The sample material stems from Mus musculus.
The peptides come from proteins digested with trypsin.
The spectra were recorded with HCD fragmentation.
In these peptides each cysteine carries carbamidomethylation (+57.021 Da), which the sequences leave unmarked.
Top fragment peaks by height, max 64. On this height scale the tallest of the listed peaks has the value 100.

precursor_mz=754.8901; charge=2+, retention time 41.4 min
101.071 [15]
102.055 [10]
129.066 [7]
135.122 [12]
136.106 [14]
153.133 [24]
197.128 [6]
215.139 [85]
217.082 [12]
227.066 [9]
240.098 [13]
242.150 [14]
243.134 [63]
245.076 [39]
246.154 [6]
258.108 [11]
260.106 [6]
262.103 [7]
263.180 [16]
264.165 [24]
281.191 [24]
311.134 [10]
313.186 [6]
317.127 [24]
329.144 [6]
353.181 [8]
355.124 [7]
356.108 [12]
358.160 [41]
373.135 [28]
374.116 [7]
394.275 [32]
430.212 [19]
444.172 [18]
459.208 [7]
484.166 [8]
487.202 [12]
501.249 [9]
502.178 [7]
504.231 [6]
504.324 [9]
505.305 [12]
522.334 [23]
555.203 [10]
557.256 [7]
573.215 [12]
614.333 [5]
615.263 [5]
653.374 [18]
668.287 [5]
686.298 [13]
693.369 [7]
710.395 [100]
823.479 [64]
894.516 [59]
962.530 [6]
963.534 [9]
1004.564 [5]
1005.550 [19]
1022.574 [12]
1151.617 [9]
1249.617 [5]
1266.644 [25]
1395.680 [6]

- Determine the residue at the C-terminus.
  Lysine, symbol K.

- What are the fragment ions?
  y1 +K[Label:13C(6)] at 153.133, y2 +Q at 281.191, y3 +L at 394.275, y4 +Q at 522.334, y5 +M at 653.374, y6 +G at 710.395, y7 +L at 823.479, y8 +A at 894.516, y9 +Q at 1022.574, y10 +E at 1151.617, y11 +D at 1266.644, y12 +E at 1395.680, b2 +IE at 243.134, b3 +D at 358.160, b4 +E at 487.202, b5 +Q at 615.263, b6 +A at 686.298, y1-H2O at 135.122, y1-NH3 at 136.106, y2-H2O at 263.180, y2-NH3 at 264.165, y4-H2O at 504.324, y4-NH3 at 505.305, y6-NH3 at 693.369, y9-NH3 at 1005.550, y11-NH3 at 1249.617, b6-H2O at 668.287, a2 at 215.139, a4 at 459.208, internal ED-CO at 217.082, internal ED-H2O at 227.066, internal EQ-H2O at 240.098, internal QL at 242.150, internal ED at 245.076, internal EQ at 258.108, internal MQ at 260.106, internal EQA-H2O at 311.134, internal QAL at 313.186, internal GMQ at 317.127, internal EQA at 329.144, internal DEQ-H2O at 355.124, internal EDE-H2O at 356.108, internal DEQ at 373.135, internal EDE at 374.116, internal LGMQ at 430.212, internal DEQA at 444.172, internal MQLQ at 501.249, internal EDEQ at 502.178, Q immonium at 101.071, E immonium at 102.055

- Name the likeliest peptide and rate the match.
  IEDEQALGMQLQK[Label:13C(6)] - 99%

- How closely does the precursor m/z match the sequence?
  Computed m/z 754.8897, giving +0.6 ppm error.